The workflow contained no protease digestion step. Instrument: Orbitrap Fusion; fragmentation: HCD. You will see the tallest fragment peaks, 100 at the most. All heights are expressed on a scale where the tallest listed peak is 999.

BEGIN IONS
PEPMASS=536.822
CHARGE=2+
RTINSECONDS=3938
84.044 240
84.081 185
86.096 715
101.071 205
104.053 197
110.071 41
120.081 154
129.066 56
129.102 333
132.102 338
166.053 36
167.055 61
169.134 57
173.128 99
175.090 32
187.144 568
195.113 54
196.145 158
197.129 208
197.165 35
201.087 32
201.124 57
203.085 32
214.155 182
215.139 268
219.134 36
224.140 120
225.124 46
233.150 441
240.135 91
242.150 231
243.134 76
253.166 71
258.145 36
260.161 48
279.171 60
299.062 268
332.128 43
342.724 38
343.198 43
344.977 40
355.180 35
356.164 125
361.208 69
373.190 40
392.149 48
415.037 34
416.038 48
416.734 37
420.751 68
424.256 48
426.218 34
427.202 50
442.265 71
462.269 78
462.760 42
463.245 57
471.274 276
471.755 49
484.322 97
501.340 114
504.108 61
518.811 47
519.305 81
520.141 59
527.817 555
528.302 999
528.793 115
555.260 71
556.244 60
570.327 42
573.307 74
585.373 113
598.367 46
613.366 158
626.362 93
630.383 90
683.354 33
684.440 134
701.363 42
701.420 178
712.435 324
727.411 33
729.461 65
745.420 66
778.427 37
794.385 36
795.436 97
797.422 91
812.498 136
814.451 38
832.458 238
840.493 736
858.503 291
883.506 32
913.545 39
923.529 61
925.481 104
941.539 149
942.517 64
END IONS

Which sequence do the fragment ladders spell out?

The precursor appears at m/z 536.822 with charge 2+; its neutral mass is 1071.629 Da.

Starting from water plus a proton (19.018), the y series reads from the C-terminus:
y1 132.102: +113.084 = L/I
y2 233.150: +101.048 = T
y3 361.208: +128.058 = Q
y ion 745.420: +384.212 = an unassigned stretch
y ion 858.503: +113.083 = L/I
How far from the last y ion to MH+? 214.13 = tentatively L/I + T, order unknown

Starting from a proton (1.007), the b series reads from the N-terminus:
b2 215.139: +214.132 = tentatively L/I + T, order unknown
b4 484.322: +269.183 = tentatively L/I + R, order unknown
b5 613.366: +129.044 = E
b6 712.435: +99.069 = V
b7 840.493: +128.058 = Q
b8 941.539: +101.046 = T
Remaining mass between the last b ion and MH+ - H2O: 113.09 = L/I

Between the cleavages of b 484.322 and y 745.420, by the precursor mass: 156.10 = R

Sequence with mass gaps: [gap 214.132]LREVQTL. L = Leu or Ile.

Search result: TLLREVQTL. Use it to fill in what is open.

214.132 Da is TL, whose residues add up to 214.132.
The peptide's calculated mass is 1071.629 Da.

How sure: high
Matched peaks: 84.04 immonium E-H2O, 86.10 immonium L/I, 101.07 immonium Q, 132.10 y1+, 187.14 a2+, 197.13 b2-H2O+, 215.14 b2+, 233.15 y2+, 343.20 y3-H2O+, 361.21 y3+, 420.75 b7++, 442.27 y4-H2O+, 462.27 b8-H2O++, 462.76 b8-NH3++, 471.27 b8++, 484.32 b4+, 527.82 p-H2O++, 585.37 a5+, 613.37 b5+, 684.44 a6+, 712.44 b6+, 727.41 y6-H2O+, 745.42 y6+, 812.50 a7+, 840.49 b7+, 858.50 y7+, 913.55 a8+, 923.53 b8-H2O+, 941.54 b8+
Likely co-fragmented peptide: QLMAEKLQL, charge 2, m/z 537.31; its peaks: 242.15 b2+, 260.16 y2+, 373.19 b3+, 501.34 y4+, 630.38 y5+, 701.36 b6+, 701.42 y6+, 814.45 b7+, 832.46 y7+